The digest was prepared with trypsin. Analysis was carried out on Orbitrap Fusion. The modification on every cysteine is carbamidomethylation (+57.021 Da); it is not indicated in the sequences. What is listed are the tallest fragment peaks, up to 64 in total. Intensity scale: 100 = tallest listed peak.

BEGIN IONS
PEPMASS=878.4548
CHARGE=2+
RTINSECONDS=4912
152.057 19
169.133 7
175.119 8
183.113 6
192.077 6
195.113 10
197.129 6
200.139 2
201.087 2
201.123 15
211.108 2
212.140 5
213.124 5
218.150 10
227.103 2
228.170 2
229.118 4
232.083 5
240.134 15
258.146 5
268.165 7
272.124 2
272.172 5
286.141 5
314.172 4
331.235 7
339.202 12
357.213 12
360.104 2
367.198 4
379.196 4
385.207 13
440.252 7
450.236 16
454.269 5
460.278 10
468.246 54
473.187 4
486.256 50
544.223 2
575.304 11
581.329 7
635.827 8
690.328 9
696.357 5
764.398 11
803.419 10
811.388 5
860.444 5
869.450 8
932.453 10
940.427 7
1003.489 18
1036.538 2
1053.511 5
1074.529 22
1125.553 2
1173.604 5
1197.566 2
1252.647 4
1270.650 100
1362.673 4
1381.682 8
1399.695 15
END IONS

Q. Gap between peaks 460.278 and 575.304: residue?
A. The match is aspartate (D): gap 115.026, residue mass 115.027.

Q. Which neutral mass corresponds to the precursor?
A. Take the m/z, subtract 1.00728, multiply what remains by 2, and you get 1754.895 Da.

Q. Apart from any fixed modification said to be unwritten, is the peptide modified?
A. No, none to report.

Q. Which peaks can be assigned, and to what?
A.
internal-PV-CO: 169.133
internal-PV: 197.129
y2-H2O: 200.139
internal-AE: 201.087
a2: 201.123
b2-H2O: 211.108
y2: 218.150
internal-EP: 227.103
internal-VK: 228.170
b2: 229.118
internal-KE-H2O: 240.134
internal-KE: 258.146
internal-PVA: 268.165
internal-AAE: 272.124
internal-AEI: 314.172
y3: 331.235
b3-H2O: 339.202
b3: 357.213
internal-DDE: 360.104
internal-AAEI: 385.207
internal-VKEP: 454.269
y4: 460.278
b4-H2O: 468.246
internal-EIDD: 473.187
b4: 486.256
y5: 575.304
internal-PVAAEI: 581.329
y12²⁺: 635.827
y6: 690.328
y14²⁺: 764.398
y7: 803.419
precursor-H2O²⁺: 869.450
y8: 932.453
y9: 1003.489
y10: 1074.529
y11: 1173.604
y12-H2O: 1252.647
y12: 1270.650
y13-H2O: 1381.682
y13: 1399.695

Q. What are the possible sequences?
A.
* EVKEPVAAEIDDELAK	99%

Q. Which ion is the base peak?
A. Assignment for m/z 1270.650: y12, i.e. the last 12 residues (PVAAEIDDELAK), charge 1+.

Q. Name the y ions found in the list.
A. y2, y3, y4, y5, y6, y7, y8, y9, y10, y11, y12, y13 and y14.

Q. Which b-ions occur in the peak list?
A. b2, b3 and b4.